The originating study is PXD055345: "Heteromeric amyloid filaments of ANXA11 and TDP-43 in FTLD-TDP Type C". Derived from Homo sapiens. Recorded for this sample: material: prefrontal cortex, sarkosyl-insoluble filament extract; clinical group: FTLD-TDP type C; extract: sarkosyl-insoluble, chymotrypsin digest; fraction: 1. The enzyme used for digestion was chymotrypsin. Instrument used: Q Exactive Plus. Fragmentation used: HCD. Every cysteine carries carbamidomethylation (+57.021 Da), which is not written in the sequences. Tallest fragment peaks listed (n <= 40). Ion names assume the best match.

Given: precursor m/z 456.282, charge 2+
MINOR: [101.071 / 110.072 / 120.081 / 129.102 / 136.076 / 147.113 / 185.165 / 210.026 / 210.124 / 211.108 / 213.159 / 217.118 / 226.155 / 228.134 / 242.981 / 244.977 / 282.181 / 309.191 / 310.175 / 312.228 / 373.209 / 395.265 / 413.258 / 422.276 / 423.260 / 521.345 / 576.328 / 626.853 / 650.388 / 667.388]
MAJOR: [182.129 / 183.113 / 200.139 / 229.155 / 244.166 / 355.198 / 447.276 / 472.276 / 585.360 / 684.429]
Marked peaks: a(1) (101.071) | y(1)-H2O (129.102) | y(1) (147.113) | int(VL-CO) (185.165) | a(2) (200.139) | b(2)-H2O (210.124) | b(2)-NH3 (211.108) | int(VL) (213.159) | y(2)-H2O (226.155) | b(2) (228.134) | y(2) (244.166) | b(3)-H2O (309.191) | b(3)-NH3 (310.175) | int(VVL) (312.228) | y(3)-H2O (355.198) | y(3) (373.209) | b(4)-H2O (422.276) | b(4)-NH3 (423.260) | p-H2O++ (447.276) | y(4) (472.276) | b(5)-H2O (521.345) | y(5) (585.360) | b(6)-H2O (650.388) | y(6) (684.429)
Sequence: QVVLVEPK [firm, 99%]
Formula: C42H74N10O12; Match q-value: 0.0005; Protein: 2',3'-cyclic-nucleotide 3'-phosphodiesterase (CNP, P09543); Residues: 144-151; Peptide ends: one end was not made by the enzyme; Order not shown by the fragments: Q1-V2